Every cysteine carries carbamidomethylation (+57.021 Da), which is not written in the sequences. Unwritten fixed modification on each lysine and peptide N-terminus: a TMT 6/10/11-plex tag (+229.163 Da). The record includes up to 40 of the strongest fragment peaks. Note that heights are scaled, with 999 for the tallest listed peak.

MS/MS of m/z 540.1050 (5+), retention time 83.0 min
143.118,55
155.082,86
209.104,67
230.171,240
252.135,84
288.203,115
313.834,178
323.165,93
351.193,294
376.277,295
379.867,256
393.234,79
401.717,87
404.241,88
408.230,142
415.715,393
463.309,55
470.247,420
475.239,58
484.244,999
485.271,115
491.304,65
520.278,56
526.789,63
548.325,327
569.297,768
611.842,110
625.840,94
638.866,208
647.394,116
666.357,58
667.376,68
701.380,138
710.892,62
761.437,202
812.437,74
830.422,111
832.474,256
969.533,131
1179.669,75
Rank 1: RAEDEHLGILGPPIHANVGDK
Est. probability: 99%
Calculated monoisotopic mass: 2695.4811 Da | Intensity explained: 80% | Backbone bonds with an ion: 15 of 20 | Organism: Mus musculus | Measured neutral mass: 2695.489 Da | Order taken from the database: R1-D4, L7-G8, P13-I14
Assignments: 155.082 (internal GP), 209.104 (internal HA), 230.171 (whole tag), 252.135 (internal GPP), 323.165 (b6^3), 351.193 (b4^2), 376.277 (y1), 379.867 (b8^3), 408.230 (y6-17^2), 415.715 (b5^2), 475.239 (b6-18^2), 484.244 (b6^2), 485.271 (y7^2), 491.304 (y2), 548.325 (y3), 569.297 (b8^2), 625.840 (b9^2), 638.866 (y10^2), 647.394 (y4), 667.376 (y11^2), 701.380 (b4), 710.892 (b11^2), 761.437 (y5), 830.422 (b5), 832.474 (y6), 969.533 (y7), 1179.669 (y9)

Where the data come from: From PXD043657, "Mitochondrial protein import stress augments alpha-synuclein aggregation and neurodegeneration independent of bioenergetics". The specimen is from Mus musculus. Conditions of this sample: material: spinal cord, Triton X-100 insoluble fraction; extract: 0.5% Triton X-100 insoluble fraction. Digestion: trypsin. Source instrument: Orbitrap Fusion Lumos.